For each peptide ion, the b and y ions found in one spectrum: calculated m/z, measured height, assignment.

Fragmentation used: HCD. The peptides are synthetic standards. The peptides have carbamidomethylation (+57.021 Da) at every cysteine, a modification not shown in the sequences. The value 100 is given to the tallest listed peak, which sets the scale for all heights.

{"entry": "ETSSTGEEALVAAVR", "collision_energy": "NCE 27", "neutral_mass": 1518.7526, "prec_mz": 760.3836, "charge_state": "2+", "productMz": [1014.558, 416.262, 828.494, 515.330, 699.451, 628.414, 1115.605, 345.224, 957.536, 1289.670, 1202.638, 175.119, 231.098, 274.187, 318.130, 645.338, 558.306, 405.162, 692.273, 892.353, 1005.437, 506.209, 563.231, 601.822, 821.316, 695.862, 1104.505, 1175.543], "height": [100, 68, 56, 49, 48, 41, 37, 28, 26, 22, 20, 14, 14, 14, 7, 7, 6, 4, 4, 4, 4, 3, 3, 3, 3, 2, 2, 1], "ion": ["y10", "y4", "y8", "y5", "y7", "y6", "y11", "y3", "y9", "y13", "y12", "y1", "b2", "y2", "b3", "y13 2+", "y11 2+", "b4", "b7", "b9", "b10", "b5", "b6", "y12 2+", "b8", "y14 2+", "b11", "b12"]}

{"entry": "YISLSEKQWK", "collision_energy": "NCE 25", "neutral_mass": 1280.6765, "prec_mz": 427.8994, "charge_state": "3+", "productMz": [503.272, 559.814, 805.420, 403.214, 459.756, 277.155, 589.346, 147.113, 333.192, 461.251, 718.388, 918.504, 1005.536], "height": [100, 34, 16, 11, 7, 5, 3, 2, 2, 2, 2, 2, 1], "ion": ["y8 2+", "y9 2+", "y6", "y6 2+", "y7 2+", "b2", "y4", "y1", "y2", "y3", "y5", "y7", "y8"]}

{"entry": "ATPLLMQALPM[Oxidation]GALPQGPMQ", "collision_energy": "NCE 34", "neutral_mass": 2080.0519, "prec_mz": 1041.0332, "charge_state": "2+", "productMz": [657.302, 432.191, 375.170, 147.076, 826.449, 1142.533, 770.387, 496.313, 278.117, 939.533, 755.412, 627.353, 383.229, 560.250, 270.145, 1311.680, 1255.617], "height": [100, 43, 20, 17, 14, 14, 10, 9, 8, 8, 7, 6, 5, 3, 2, 2, 1], "ion": ["y6", "y4", "y3", "y1", "b8", "y11", "y7", "b5", "y2", "b9", "b7", "b6", "b4", "y5", "b3", "b13", "y12"]}

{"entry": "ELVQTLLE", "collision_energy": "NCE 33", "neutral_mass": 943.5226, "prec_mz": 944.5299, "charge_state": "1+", "productMz": [243.134, 571.309, 342.202, 261.145, 470.261, 684.393, 475.276, 603.335, 148.060], "height": [100, 53, 41, 34, 31, 29, 6, 6, 4], "ion": ["b2", "b5", "b3", "y2", "b4", "b6", "y4", "y5", "y1"]}

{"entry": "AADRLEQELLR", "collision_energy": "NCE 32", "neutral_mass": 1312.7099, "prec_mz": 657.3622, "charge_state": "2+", "productMz": [528.812, 175.119, 913.437, 658.388, 900.515, 787.431, 1026.521, 401.287, 656.336, 1139.605, 414.210, 457.222, 143.081, 530.330, 288.203, 784.395, 258.108, 586.325, 527.294, 392.701, 513.764, 570.306, 621.844], "height": [100, 75, 47, 34, 33, 31, 30, 29, 27, 25, 15, 14, 12, 10, 9, 9, 8, 7, 4, 3, 3, 2, 2], "ion": ["y8 2+", "y1", "b8", "y5", "y7", "y6", "b9", "y3", "b6", "b10", "b4", "b8 2+", "b2", "y4", "y2", "b7", "b3", "y9 2+", "b5", "b7 2+", "b9 2+", "b10 2+", "y10 2+"]}